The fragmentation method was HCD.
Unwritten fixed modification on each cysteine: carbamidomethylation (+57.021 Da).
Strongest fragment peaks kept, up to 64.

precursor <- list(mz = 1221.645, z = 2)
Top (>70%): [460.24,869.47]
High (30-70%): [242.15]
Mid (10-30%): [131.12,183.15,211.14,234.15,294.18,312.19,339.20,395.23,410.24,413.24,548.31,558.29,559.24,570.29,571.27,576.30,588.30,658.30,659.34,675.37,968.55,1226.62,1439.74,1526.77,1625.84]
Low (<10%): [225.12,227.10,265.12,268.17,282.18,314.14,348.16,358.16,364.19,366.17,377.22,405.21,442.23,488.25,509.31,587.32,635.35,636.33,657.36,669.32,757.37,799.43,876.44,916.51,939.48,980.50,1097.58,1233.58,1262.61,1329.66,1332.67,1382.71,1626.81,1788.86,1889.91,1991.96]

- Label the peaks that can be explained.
  234.15 [y2+ +SK]; 460.24 [y4+ +PE]; 588.30 [y5+ +Q]; 659.34 [y6+ +A]; 869.47 [y8+ +PL]; 968.55 [y9+ +V]; 1097.58 [y10+ +E]; 1226.62 [y11+ +E]; 1382.71 [y13+ +GV]; 1439.74 [y14+ +G]; 1526.77 [y15+ +S]; 1625.84 [y16+ +V]; 242.15 [b2+ +IQ]; 339.20 [b3+ +P]; 916.51 [b8+]; 442.23 [y4-H2O+]; 570.29 [y5-H2O+]; 571.27 [y5-NH3+]; 225.12 [b2-NH3+]; 799.43 [b7-H2O+]; 183.15 [internal PL-CO]; 211.14 [internal PL]; 227.10 [internal PE]; 265.12 [internal TY]; 282.18 [internal PLA]; 294.18 [internal PLT-H2O]; 312.19 [internal PLT]; 314.14 [internal PES]; 348.16 [internal TTY-H2O]; 358.16 [internal VEE]; 364.19 [internal TYV]; 366.17 [internal TTY]; 410.24 [internal PLAQ]; 413.24 [internal PLTT]; 576.30 [internal PLTTY]; 636.33 [internal PLAQPE]; 675.37 [internal PLTTYV]

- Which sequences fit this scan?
  1) IQPLTTYVSGGVEEVPLAQPESK (0.99)

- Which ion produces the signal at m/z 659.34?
  m/z 659.34 is identified as y6+, representing the last 6 residues (AQPESK), charge 1+.

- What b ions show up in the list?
  b2, b3 and b8.

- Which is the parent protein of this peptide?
  Collagen alpha-3(VI) chain (COL6A3, P12111), residues 813 to 835.